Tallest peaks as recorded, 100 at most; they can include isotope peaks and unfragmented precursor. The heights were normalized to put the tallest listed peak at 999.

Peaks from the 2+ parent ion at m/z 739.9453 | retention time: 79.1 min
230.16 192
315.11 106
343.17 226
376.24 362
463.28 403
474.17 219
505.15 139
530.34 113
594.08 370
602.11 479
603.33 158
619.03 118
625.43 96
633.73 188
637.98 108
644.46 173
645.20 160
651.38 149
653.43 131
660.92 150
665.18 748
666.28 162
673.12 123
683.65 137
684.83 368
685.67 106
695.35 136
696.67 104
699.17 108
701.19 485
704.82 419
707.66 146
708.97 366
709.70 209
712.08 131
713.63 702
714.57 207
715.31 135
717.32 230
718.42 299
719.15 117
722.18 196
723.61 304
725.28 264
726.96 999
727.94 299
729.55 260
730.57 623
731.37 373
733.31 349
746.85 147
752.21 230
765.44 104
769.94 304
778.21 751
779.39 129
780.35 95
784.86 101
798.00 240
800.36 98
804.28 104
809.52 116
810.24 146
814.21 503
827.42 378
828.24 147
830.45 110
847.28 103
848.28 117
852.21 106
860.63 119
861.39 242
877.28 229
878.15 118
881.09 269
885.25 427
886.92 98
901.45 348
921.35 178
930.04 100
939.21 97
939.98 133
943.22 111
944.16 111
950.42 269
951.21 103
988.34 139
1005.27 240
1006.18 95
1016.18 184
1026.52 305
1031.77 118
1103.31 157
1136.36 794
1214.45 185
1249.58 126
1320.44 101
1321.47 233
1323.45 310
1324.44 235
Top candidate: [TMT6plex]-IMQVIAMSK[TMT6plex]
Confidence: almost certain
Close rivals: -
Mass error: -0.4 ppm
Intensity explained: 32%
Bonds covered: 7 of 8
Source protein: Phospholipid phosphatase-related protein type 4 (Plppr4, Q7TME0)
Location: 578-586
Observed mass: 1477.876 Da
Residues the ladder does not order: M7-S8
Fragment ions: y(1) +K[TMT6plex] = 376.24, y(3) +MS = 594.08, y(4) +A = 665.18, y(5) +I = 778.21, y(6) +V = 877.28, y(7) +Q = 1005.27, y(8) +M = 1136.36, b(1) +[TMT6plex]-I = 343.17, b(2) +M = 474.17, b(3) +Q = 602.11, b(4) +V = 701.19, b(5) +I = 814.21, b(6) +A = 885.25, b(8) +MS = 1103.31, a(1) = 315.11, y(7)-NH3 or a(7) = 988.34, parent-H2O^2 = 730.57, y(4)+i = 666.28, y(5)+i = 779.39, y(6)+i = 878.15, y(7)+i = 1006.18

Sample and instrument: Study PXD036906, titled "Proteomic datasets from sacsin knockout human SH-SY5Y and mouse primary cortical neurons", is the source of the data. The biological source of the sample is Mus musculus. Lysates acetone precipitated, reduced, alkylated, trypsin digested, TMT labelled and mixed, high pH reversed-phase fractionated into 24 concatenated fractions; nanoLC C18 on Orbitrap Fusion Lumos in SPS-MS3 mode. Digestion of the proteins employed trypsin. Fragmentation | CID. Fragment tolerance: 0.5 m/z.